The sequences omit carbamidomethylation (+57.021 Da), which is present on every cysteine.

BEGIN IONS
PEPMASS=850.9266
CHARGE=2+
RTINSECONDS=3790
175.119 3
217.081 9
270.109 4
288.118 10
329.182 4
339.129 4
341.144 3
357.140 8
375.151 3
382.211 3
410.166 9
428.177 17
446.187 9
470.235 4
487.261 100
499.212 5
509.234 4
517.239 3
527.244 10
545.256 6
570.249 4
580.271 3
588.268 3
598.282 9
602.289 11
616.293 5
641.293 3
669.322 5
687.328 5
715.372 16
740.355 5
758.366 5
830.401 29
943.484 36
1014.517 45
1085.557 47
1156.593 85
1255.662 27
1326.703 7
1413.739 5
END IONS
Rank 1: SEASAVAAALDLDPQSR
Estimated confidence: 99%
Other possibilities: none
PTMs: none; Elemental formula: C70H117N21O28; Error: +0.6 ppm; Explained intensity: 93%; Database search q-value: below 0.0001; Source protein: Polyketide synthase protein (SMACR_07685, A0A8S8ZY07); Protein positions: 1555-1571; Precursor neutral mass: 1699.839 Da
What each peak is: 175.119 (y1), 217.081 (b2), 270.109 (b3-H2O), 288.118 (b3), 329.182 (internal-ASAV), 341.144 (internal-DPQ), 357.140 (b4-H2O), 375.151 (b4), 428.177 (b5-H2O), 446.187 (b5), 470.235 (y4-NH3), 487.261 (y4), 527.244 (b6-H2O), 545.256 (b6), 598.282 (b7-H2O), 602.289 (y5), 616.293 (b7), 669.322 (b8-H2O), 687.328 (b8), 715.372 (y6), 740.355 (b9-H2O), 758.366 (b9), 830.401 (y7), 943.484 (y8), 1014.517 (y9), 1085.557 (y10), 1156.593 (y11), 1255.662 (y12), 1326.703 (y13), 1413.739 (y14)

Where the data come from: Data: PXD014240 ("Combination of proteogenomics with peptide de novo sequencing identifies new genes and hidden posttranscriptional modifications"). Sample: Sordaria macrospora. Enzyme: trypsin.